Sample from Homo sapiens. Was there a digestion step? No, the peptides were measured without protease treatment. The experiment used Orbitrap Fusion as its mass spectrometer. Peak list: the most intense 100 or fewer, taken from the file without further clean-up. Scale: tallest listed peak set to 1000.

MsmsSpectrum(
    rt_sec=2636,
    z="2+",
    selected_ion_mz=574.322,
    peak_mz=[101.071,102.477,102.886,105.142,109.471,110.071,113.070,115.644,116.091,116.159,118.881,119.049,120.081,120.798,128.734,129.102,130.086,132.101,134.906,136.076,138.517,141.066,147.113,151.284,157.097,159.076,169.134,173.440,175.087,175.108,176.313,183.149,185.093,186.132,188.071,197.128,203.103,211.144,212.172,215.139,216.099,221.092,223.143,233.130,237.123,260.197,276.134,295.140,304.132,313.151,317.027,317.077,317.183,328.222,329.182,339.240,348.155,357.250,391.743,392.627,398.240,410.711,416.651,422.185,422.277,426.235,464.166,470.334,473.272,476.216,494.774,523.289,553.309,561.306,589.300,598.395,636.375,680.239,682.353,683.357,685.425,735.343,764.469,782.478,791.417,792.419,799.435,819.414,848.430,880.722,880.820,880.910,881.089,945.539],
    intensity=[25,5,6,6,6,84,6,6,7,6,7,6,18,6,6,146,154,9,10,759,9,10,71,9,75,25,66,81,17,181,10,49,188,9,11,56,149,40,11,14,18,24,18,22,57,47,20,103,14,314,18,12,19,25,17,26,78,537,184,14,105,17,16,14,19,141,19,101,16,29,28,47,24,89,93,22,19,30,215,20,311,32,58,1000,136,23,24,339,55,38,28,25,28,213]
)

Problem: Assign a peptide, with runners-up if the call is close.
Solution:
1. TTYPSQIPLK: 0.99

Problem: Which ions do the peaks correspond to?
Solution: 147.113 [y1] | 260.197 [y2] | 357.250 [y3] | 470.334 [y4] | 598.395 [y5] | 685.425 [y6] | 782.478 [y7] | 391.743 [y7++] | 945.539 [y8] | 473.272 [y8++] | 203.103 [b2] | 129.102 [y1-H2O] | 130.086 [y1-NH3] | 339.240 [y3-H2O] | 764.469 [y7-H2O] | 185.093 [b2-H2O] | 348.155 [b3-H2O] | 175.108 [a2] | 183.149 [IP-CO internal] | 211.144 [IP internal] | 216.099 [SQ internal] | 295.140 [PSQ-H2O internal] | 313.151 [PSQ internal] | 329.182 [SQI internal] | 426.235 [PSQI internal] | 476.216 [YPSQ internal] | 523.289 [PSQIP internal] | 636.375 [PSQIPL internal] | 101.071 [immonium Q] | 136.076 [immonium Y]

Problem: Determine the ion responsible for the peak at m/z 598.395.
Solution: mz=598.395; ion=y5; description=the last 5 residues (QIPLK), charge 1+

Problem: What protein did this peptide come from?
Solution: Neuron navigator 2 (NAV2, Q8IVL1), residues 50 to 59.